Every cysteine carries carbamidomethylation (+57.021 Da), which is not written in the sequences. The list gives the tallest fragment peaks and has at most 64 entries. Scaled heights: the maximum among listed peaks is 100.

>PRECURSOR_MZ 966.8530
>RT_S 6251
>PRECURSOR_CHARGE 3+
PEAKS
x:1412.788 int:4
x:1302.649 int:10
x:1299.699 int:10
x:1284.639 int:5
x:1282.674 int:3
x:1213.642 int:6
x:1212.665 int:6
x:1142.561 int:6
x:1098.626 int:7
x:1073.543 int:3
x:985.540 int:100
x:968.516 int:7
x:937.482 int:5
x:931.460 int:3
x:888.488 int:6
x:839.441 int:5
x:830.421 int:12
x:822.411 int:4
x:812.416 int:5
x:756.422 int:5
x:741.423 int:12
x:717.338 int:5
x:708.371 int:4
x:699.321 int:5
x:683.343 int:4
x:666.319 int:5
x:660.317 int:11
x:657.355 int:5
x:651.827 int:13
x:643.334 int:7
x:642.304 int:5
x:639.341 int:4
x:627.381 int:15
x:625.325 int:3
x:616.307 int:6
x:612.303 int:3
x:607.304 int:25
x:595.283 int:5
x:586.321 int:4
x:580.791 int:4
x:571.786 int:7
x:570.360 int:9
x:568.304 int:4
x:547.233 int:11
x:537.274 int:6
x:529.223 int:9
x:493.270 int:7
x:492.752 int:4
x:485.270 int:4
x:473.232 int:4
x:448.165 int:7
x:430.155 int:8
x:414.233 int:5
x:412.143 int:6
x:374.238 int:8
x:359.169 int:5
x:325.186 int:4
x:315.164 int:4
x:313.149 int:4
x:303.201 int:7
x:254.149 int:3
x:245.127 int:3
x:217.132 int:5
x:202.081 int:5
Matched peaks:
m/z 202.081: SN internal
m/z 217.132: PF-CO internal
m/z 245.127: PF internal
m/z 254.149: GPV internal
m/z 303.201: y3
m/z 315.164: ISN internal
m/z 325.186: NIP internal
m/z 359.169: PFN internal
m/z 374.238: y4
m/z 430.155: b5-H2O
m/z 448.165: b5
m/z 493.270: y10++
m/z 529.223: b6-H2O
m/z 547.233: b6
m/z 570.360: y6
m/z 627.381: y7
m/z 642.304: b7-H2O
m/z 660.317: b7
m/z 699.321: b8-H2O
m/z 717.338: b8
m/z 741.423: y8
m/z 812.416: b9-H2O
m/z 830.421: b9
m/z 888.488: y9
m/z 931.460: b10
m/z 968.516: y10-NH3
m/z 985.540: y10
m/z 1073.543: b12
m/z 1098.626: y11
m/z 1142.561: b13-H2O
m/z 1212.665: y12
m/z 1282.674: y13-NH3
m/z 1284.639: b15-H2O
m/z 1299.699: y13
m/z 1302.649: b15
m/z 1412.788: y14
Peptide call: TGSSDVIGITAASAALAISNIPFNGPVAGVK (prob. 99%)
Modified residues: none
Monoisotopic mass: 2897.5498 Da
Mass error: -4.4 ppm

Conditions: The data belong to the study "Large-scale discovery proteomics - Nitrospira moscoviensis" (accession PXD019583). The sample was taken from Nitrospira moscoviensis. Conditions of this sample: run type: fraction series; strain: M-1; genome: NZ_CP011801.1; material: cells; medium: NOB mineral salts medium with nitrite; setting: membrane bioreactor, steady state; extract: soluble protein fraction, high pH reversed-phase fractionated; fraction: high pH fraction 8. Protease: trypsin. Spectra from Q Exactive.